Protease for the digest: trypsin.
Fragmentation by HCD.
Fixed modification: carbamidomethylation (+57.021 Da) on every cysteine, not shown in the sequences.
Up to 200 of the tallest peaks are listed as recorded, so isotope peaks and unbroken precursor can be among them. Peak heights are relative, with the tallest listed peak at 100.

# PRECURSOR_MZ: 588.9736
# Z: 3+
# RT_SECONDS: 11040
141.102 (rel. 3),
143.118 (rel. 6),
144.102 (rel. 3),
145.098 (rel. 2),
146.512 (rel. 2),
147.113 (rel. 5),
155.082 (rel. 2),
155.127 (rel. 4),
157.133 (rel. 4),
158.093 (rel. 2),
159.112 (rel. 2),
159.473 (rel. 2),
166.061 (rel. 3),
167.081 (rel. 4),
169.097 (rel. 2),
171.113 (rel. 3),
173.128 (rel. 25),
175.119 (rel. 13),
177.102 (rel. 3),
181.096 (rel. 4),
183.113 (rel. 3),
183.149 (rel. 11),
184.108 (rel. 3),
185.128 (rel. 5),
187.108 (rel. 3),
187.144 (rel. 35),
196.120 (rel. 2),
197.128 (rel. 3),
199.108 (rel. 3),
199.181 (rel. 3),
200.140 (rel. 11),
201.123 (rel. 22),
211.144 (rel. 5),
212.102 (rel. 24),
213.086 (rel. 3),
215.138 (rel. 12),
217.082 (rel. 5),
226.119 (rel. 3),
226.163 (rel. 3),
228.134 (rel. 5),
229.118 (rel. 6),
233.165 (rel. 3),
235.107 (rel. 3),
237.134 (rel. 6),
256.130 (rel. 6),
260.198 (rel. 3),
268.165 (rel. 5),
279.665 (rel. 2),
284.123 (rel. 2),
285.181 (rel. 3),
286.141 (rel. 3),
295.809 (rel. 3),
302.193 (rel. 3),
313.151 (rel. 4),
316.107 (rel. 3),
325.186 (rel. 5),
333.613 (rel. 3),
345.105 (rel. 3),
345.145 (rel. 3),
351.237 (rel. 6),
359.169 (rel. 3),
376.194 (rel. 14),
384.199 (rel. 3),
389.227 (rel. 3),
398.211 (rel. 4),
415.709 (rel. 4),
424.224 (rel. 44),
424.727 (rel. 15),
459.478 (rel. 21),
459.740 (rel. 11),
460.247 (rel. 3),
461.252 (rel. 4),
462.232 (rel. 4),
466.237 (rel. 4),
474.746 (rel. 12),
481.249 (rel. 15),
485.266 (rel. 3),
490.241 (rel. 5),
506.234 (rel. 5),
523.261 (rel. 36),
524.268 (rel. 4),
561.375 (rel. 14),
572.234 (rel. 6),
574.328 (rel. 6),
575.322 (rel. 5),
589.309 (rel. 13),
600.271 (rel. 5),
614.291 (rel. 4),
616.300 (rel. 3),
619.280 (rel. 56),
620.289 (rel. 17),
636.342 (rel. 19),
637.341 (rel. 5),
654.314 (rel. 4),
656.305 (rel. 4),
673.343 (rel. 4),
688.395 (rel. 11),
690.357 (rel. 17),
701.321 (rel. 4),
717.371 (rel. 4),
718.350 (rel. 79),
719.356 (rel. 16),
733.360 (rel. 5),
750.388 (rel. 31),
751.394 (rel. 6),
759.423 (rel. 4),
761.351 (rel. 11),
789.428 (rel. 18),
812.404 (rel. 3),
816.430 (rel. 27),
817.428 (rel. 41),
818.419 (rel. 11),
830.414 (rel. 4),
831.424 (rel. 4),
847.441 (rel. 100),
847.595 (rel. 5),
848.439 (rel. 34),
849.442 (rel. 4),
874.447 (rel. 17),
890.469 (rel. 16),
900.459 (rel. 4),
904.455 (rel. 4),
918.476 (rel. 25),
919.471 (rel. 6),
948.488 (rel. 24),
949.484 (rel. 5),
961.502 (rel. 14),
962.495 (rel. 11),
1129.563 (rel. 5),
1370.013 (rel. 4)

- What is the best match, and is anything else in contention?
  RGFQ(+0.98)EVVTPNIFNSR (99%)

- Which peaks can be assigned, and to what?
  158.09 y1-NH3; 171.11 internal TP-CO; 173.13 internal VT-CO; 175.12 y1; 181.10 internal TP-H2O; 183.11 internal VT-H2O; 184.11 internal PN-CO; 196.12 b2-H2O; 199.11 internal TP; 200.14 internal NI-CO; 201.12 internal VT; 212.10 internal PN; 228.13 internal NI; 229.12 internal EV; 313.15 internal TPN; 325.19 internal PNI; 359.17 y3-NH3; 376.19 y3; 415.71 y7-NH3^2; 424.22 y7^2; 424.73 y7^2 M+1; 459.74 b8^2; 462.23 internal IFNS; 466.24 y8-NH3^2; 474.75 y8^2; 490.24 b4; 506.23 y4-NH3; 523.26 y4; 524.27 y4 M+1; 619.28 b5; 620.29 b5 M+1; 636.34 y5; 637.34 y5 M+1; 690.36 a6; 701.32 b6-NH3; 718.35 b6; 719.36 b6 M+1; 733.36 y6-NH3; 750.39 y6; 751.39 y6 M+1; 830.41 y7-NH3; 831.42 y7-NH3 M+1; 847.44 y7; 848.44 y7 M+1; 849.44 y7 M+2; 890.47 a8; 900.46 b8-H2O; 918.48 b8; 919.47 b8 M+1; 948.49 y8; 949.48 y8 M+1; 1129.56 b10

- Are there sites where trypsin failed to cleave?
  It contains 1, located after R1.

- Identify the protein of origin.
  Threonine--tRNA ligase 1, cytoplasmic (TARS1, P26639), residues 367 to 381.